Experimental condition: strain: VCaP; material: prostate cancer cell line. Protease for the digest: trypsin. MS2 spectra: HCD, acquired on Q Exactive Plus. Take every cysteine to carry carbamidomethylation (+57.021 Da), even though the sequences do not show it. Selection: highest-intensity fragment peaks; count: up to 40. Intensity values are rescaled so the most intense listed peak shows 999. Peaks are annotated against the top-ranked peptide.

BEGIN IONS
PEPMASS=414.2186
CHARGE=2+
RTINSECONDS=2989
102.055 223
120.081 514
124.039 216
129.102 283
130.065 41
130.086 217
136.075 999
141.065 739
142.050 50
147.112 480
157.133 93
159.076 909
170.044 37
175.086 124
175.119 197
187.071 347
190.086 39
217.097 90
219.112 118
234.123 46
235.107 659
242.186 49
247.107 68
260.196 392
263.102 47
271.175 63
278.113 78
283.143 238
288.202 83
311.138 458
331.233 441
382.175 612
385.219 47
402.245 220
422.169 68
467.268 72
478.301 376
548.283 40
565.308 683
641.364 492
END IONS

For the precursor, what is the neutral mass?
826.423 Da, the result of (m/z minus 1.00728) times 2.

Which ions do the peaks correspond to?
- 147.112: y1+ +K
- 260.196: y2+ +I
- 331.233: y3+ +A
- 478.301: y4+ +F
- 641.364: y5+ +Y
- 187.071: b2+ +GE
- 129.102: y1-H2O+
- 130.086: y1-NH3+
- 242.186: y2-H2O+
- 159.076: a2+
- 219.112: internal FA
- 283.143: internal YF-CO
- 311.138: internal YF
- 382.175: internal YFA
- 102.055: E immonium
- 120.081: F immonium
- 136.075: Y immonium

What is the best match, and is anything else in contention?
GEYFAIK (confidence 99%)